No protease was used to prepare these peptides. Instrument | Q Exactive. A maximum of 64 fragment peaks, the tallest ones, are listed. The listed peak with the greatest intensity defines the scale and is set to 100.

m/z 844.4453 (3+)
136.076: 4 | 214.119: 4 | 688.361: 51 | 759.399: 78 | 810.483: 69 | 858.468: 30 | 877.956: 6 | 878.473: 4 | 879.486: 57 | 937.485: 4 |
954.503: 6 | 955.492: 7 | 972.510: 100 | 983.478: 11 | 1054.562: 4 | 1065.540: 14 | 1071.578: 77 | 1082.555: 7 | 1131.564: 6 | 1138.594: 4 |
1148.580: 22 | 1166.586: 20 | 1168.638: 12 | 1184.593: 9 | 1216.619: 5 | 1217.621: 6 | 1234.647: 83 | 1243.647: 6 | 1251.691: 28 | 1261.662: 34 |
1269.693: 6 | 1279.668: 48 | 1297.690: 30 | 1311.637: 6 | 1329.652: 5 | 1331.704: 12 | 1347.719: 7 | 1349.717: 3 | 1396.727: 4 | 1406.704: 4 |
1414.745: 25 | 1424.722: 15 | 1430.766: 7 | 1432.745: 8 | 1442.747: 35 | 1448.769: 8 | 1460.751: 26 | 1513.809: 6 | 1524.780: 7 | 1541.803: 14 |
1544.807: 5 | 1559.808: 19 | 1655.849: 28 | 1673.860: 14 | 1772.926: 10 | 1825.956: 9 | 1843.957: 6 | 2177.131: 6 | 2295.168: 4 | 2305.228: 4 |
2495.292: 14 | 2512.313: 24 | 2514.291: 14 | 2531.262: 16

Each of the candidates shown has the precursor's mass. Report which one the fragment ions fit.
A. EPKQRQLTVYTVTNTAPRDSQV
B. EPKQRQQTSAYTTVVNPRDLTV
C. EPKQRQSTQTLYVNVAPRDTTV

Chosen: C (EPKQRQSTQTLYVNVAPRDTTV). The number of matched b and y ions is 2 for A, 3 for B and 18 for C.

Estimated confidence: confident, 99%
Assigned peaks: 688.361: y6 | 759.399: y7 | 858.468: y8 | 972.510: y9 | 1071.578: y10 | 1234.647: y11 | 1347.719: y12 | 1448.769: y13 | 2177.131: y19 | 2305.228: y20 | 955.492: b8 | 1184.593: b10 | 1297.690: b11 | 1460.751: b12 | 1559.808: b13 | 1673.860: b14 | 1772.926: b15 | 1843.957: b16 | 954.503: y9-H2O | 1054.562: y10-NH3 | 1216.619: y11-H2O | 1217.621: y11-NH3 | 1430.766: y13-H2O | 937.485: b8-H2O | 1065.540: b9-H2O | 1166.586: b10-H2O | 1279.668: b11-H2O | 1442.747: b12-H2O | 1541.803: b13-H2O | 1655.849: b14-H2O | 877.956: b15-H2O(2+) | 1825.956: b16-H2O | 2295.168: b20-H2O | 1148.580: b20-NH3(2+) | 1269.693: a11 | 1432.745: a12 | 214.119: int VN | 136.076: imm(Y)